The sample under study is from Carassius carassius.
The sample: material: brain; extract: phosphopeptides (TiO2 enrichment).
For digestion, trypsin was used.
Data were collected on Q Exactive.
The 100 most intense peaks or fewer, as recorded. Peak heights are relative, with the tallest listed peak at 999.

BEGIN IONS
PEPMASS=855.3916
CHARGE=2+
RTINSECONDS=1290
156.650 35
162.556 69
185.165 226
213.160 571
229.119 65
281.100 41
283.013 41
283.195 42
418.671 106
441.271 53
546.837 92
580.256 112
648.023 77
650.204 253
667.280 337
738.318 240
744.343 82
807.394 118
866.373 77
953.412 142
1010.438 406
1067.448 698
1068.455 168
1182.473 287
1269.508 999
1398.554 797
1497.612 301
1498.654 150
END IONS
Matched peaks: 1269.508 [y(13)], 1398.554 [y(14)], 1067.448 [y(11)], 213.160 [b(2)], 1010.438 [y(10)], 667.280 [y(6)], 1497.612 [y(15)], 1182.473 [y(12)], 738.318 [y(7)], 185.165 [a(2)], 1068.455 [y(11) iso1], 953.412 [y(9)], 580.256 [y(5)], 866.373 [y(8)], 229.119 [int(VE)], 441.271 [b(4)]
Likeliest peptide: IVVESDGGSQASGC[+57.0215]TSR
Reliability: 99%
Modified residues: carbamidomethylation on C14
Formula: C66H112N22O29S
Theoretical neutral mass: 1708.7686 Da
Bonds covered: 11 of 16
Protein match: Phosphatidylinositol 4-phosphate 5-kinase type-1 gamma-like isoform X1 (LOC113064880, A0A6P6M509)
Stretches of unproven order: I1-V2, G13-R17